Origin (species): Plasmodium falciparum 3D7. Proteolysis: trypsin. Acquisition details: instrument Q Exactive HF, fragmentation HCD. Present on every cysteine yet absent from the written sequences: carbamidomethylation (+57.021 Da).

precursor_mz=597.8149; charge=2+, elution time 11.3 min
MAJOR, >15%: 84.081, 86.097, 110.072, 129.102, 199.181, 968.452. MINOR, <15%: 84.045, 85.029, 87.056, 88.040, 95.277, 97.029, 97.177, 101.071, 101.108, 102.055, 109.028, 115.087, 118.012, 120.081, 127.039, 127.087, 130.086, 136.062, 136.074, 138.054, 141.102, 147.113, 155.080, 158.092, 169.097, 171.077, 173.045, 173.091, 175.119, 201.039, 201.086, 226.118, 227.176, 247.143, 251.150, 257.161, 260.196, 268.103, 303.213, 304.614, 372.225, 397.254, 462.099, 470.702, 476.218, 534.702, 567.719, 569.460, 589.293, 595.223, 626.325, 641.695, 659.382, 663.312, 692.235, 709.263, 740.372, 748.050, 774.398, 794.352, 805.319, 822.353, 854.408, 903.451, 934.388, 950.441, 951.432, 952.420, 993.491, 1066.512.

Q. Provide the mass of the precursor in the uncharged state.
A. Mass (neutral) 1193.615 Da, computed as (m/z − 1.00728) × 2.

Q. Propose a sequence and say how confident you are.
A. IINNNNDHIK (very strong)

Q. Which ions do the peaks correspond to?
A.
m/z 84.081: Imm-K-NH3
m/z 86.097: Imm-L/I
m/z 87.056: Imm-N
m/z 88.040: Imm-D
m/z 101.108: Imm-K
m/z 110.072: Imm-H
m/z 129.102: y1-H2O
m/z 130.086: y1-NH3
m/z 147.113: y1
m/z 199.181: a2
m/z 227.176: b2
m/z 251.150: int. HI
m/z 260.196: y2
m/z 397.254: y3
m/z 476.218: y8-NH3(2+)
m/z 589.293: precursor-NH3(2+)
m/z 626.325: y5
m/z 740.372: y6
m/z 854.408: y7
m/z 950.441: y8-H2O
m/z 951.432: y8-NH3
m/z 968.452: y8